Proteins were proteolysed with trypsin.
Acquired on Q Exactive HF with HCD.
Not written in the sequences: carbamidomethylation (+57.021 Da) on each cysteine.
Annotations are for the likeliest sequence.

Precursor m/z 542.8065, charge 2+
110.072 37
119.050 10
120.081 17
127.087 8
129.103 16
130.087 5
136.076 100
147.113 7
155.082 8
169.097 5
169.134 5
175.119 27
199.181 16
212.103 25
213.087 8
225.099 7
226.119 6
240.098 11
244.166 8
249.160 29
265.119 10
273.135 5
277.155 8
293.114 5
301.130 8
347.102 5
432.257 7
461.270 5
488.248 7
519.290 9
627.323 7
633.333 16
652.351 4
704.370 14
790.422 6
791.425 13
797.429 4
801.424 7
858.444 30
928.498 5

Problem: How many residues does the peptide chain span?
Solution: 11 residues.

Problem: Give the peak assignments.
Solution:
- 175.119: y1
- 199.181: a2
- 226.119: int. GPA
- 432.257: y4
- 519.290: y5
- 633.333: y6
- 704.370: y7
- 801.424: y8
- 858.444: y9

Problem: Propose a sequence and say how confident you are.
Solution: LLGPANSGLSR (prob. 90%)

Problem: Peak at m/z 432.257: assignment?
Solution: The ion y4 accounts for m/z 432.257: the last 4 residues (GLSR), charge 1+.

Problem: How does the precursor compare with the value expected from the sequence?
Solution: Calculation gives m/z 542.8091, hence an error of -4.8 ppm.

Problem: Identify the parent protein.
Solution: Nucleoside diphosphate kinase homolog 7 (Nme7, Q9QXL8), residues 194 to 204.

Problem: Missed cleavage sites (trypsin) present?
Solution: There are none.